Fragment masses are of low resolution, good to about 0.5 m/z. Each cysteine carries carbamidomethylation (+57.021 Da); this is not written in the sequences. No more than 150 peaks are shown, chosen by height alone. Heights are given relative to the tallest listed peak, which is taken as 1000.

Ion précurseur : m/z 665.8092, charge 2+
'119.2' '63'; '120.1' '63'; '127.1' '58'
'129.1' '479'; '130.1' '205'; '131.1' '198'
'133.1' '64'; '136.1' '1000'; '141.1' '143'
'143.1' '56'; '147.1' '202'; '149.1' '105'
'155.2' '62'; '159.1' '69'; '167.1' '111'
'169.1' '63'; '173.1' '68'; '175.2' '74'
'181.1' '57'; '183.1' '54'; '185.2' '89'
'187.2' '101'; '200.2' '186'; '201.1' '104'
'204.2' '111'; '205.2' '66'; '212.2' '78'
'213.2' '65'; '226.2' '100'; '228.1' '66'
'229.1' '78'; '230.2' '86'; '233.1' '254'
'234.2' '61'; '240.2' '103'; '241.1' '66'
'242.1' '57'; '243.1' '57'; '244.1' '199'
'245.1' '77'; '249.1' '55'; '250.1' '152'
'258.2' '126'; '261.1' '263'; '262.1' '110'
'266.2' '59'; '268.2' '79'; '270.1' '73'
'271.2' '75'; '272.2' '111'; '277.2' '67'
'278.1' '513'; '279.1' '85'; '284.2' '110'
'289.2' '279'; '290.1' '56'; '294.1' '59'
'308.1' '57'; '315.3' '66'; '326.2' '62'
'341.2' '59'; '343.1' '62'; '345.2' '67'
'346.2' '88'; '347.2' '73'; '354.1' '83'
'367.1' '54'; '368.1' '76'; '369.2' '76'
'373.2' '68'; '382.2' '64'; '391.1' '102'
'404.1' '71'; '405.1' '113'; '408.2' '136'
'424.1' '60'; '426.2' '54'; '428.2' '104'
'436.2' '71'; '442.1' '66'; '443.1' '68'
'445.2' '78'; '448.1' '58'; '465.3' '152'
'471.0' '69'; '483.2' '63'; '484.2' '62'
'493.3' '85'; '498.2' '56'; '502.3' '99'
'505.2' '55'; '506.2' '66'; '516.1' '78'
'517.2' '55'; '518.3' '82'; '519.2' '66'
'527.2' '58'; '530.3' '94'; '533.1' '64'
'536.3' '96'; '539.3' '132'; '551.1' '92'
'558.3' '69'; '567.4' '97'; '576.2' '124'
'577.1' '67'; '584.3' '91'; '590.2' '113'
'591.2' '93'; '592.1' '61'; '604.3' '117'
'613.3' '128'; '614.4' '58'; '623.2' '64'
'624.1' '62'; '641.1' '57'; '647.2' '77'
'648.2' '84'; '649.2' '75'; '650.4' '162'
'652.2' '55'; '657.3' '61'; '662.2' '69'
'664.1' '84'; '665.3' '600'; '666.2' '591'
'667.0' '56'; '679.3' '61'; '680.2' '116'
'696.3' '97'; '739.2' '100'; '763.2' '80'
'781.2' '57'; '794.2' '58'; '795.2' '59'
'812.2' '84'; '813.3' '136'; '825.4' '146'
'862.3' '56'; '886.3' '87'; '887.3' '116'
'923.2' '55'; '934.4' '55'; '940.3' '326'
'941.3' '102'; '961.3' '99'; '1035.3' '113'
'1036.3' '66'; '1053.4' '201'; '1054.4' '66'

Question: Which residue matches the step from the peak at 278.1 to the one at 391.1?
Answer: A gap of 113.0 fits leucine or isoleucine (L/I), residue mass 113.1.

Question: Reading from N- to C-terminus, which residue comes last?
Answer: The residue is lysine (K).

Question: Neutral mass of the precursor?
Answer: Multiplying (m/z − 1.00728) by 2 gives a neutral mass of 1329.604 Da.

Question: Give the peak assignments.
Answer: 120.1 imm(F), 129.1 y1-H2O, 147.1 y1, 243.1 y2-H2O, 244.1 y2-NH3, 250.1 a2, 261.1 y2, 278.1 b2, 373.2 b3-H2O, 391.1 b3, 408.2 y3, 506.2 b4, 518.3 y4-H2O, 536.3 y4, 679.3 y5-NH3, 696.3 y5, 795.2 b6, 825.4 y6, 940.3 y7, 941.3 y7 isotope, 1053.4 y8 or b8-NH3

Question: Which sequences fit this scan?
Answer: YNIDECKFNK - near certain, 99%

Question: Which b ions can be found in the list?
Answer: b2, b3, b4 and b6.

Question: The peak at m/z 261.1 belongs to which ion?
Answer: The signal at m/z 261.1 corresponds to y2, namely the last 2 residues (NK), charge 1+.